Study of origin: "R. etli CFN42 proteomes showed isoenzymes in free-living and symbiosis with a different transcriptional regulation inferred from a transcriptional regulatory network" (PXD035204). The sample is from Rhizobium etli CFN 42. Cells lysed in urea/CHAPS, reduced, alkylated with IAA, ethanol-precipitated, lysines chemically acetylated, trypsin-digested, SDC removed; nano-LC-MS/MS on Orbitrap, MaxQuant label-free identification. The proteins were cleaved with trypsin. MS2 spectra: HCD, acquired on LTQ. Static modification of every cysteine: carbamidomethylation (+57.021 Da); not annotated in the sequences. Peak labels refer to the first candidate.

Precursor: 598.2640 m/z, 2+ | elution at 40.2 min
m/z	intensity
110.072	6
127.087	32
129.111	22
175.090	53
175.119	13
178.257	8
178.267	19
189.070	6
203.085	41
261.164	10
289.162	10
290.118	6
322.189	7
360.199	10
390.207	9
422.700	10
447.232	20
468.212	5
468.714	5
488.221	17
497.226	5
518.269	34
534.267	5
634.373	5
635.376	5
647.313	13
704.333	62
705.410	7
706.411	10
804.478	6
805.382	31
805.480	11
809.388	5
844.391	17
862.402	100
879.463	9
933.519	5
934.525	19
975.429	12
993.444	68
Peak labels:
175.119	y1
360.199	y4
447.232	y5
518.269	y6
647.313	y7
704.333	y8
805.382	y9
862.402	y10
993.444	y11
497.226	y11(2+)
203.085	b2
844.391	y10-18
422.700	y10-18(2+)
975.429	y11-18
488.221	y11-18(2+)
175.090	a2
189.070	int. MG
290.118	int. MGT
Assignment: AMMGTGEASGAGR (confidence 99%)
Modifications: none
Elemental formula: C45H78N16O18S2
Calculated mass: 1194.5121 Da
Precursor mass error: +1.1 ppm
Intensity explained: 70%
Backbone bonds with an ion: 9 of 12
From protein: Cell division protein FtsZ (ftsZ, Q2K6C8)
Residues: 195-207
Precursor neutral mass: 1194.513 Da
Residues whose order the peaks leave open: A1-M2, G10-G12